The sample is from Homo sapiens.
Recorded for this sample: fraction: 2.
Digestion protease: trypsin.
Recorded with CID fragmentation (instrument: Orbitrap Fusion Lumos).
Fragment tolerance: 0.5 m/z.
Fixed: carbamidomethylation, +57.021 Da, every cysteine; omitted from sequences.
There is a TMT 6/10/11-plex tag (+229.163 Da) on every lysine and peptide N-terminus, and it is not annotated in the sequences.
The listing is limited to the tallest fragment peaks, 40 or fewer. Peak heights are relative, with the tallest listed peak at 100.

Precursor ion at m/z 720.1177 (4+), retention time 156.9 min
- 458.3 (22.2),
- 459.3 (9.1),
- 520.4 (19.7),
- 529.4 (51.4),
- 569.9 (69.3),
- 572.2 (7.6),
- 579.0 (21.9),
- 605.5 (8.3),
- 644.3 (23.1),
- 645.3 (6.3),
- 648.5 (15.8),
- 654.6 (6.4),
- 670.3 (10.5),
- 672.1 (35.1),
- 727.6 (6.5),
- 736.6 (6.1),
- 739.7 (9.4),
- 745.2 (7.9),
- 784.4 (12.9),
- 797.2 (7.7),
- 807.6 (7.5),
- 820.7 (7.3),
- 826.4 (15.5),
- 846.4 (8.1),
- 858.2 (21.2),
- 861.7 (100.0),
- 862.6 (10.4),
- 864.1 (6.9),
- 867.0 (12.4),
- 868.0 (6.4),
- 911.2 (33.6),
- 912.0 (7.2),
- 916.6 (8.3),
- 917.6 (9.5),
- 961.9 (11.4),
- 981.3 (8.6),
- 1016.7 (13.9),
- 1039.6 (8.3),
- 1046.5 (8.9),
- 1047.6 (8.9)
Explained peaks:
y4	458.3
y5	529.4
y6	644.3
y8	846.4
y9	917.6
y10	1046.5
y14^2	739.7
y15^2	797.2
y16^2	861.7
y17^2	911.2
y18^2	961.9
b6	784.4
b13^2	736.6
b15^2	867.0
b16^2	916.6
b17^2	981.3
b18^2	1016.7
b13-18^2	727.6
b15-18^2	858.2
y4 iso1	459.3
y6 iso1	645.3
Possible identities:
* LALADAGDTVEDANFVEAMADAGILR (prob. 90%)
Matched intensity: 58%
Protein's organism: Homo sapiens
Order taken from the database: L1-A6, G7-D8, N14-F15, M19-A20, G23-R26